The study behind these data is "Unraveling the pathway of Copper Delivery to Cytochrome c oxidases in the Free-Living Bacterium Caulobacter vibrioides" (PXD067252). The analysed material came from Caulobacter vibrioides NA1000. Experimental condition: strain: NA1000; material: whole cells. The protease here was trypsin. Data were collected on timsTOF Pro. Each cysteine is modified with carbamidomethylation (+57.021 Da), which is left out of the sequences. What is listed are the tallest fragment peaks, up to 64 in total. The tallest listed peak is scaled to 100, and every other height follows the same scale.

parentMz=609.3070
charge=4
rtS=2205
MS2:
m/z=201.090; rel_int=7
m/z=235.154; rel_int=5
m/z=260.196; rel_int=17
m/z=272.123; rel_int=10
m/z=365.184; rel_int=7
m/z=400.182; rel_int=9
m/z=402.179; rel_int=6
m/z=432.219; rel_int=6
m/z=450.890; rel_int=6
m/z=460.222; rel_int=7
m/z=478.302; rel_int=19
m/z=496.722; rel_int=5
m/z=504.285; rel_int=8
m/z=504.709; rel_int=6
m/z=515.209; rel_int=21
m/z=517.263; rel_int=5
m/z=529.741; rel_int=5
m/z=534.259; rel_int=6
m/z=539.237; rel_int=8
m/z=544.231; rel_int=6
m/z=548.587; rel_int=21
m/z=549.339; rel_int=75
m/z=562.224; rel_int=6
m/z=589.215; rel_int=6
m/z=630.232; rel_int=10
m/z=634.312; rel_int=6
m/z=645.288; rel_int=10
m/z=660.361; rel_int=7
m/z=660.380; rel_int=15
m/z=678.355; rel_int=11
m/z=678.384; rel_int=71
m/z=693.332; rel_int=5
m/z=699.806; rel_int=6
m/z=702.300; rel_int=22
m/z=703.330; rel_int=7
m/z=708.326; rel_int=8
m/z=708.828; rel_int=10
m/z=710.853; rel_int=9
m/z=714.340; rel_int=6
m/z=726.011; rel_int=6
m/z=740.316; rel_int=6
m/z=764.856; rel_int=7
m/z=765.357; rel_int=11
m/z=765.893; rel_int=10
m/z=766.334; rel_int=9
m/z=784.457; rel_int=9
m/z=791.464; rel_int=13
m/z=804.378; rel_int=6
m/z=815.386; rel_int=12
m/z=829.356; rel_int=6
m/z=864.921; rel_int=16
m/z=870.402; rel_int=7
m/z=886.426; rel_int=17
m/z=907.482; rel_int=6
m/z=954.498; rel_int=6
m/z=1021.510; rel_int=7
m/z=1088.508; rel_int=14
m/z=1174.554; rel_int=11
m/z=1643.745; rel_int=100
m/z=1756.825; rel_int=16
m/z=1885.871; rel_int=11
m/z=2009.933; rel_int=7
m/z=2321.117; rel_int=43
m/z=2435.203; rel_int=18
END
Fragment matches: y2 260.196, int EAA 272.123, int PSNT 400.182, b4 402.179, y4 478.302, int PSNTD 515.209, b5 539.237, b15^3+ 548.587, y5 549.339, int PSNTDD 630.232, y18^3+ 678.355, y6 678.384, b6 702.300, y13^2+ 710.853, b14^2+ 764.856, b14^2+ isotope 765.357, y14-18^2+ 765.893, y7 791.464, b7 815.386, b16-17^2+ 870.402, b8 886.426, y9 1021.510, b15 1643.745, b16 1756.825, b17 1885.871, b19-18 2009.933, y21 2321.117
First choice: LGACHYLAKPSNTDDIEAAFLK, 99%
Intensity explained: 67% | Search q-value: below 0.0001 | Source protein: Two-component response regulator protein (CCNA_01845, A0A0H3C8Y0) | Location: 97-118 | Protein's organism: Caulobacter vibrioides | Neutral mass: 2433.199 Da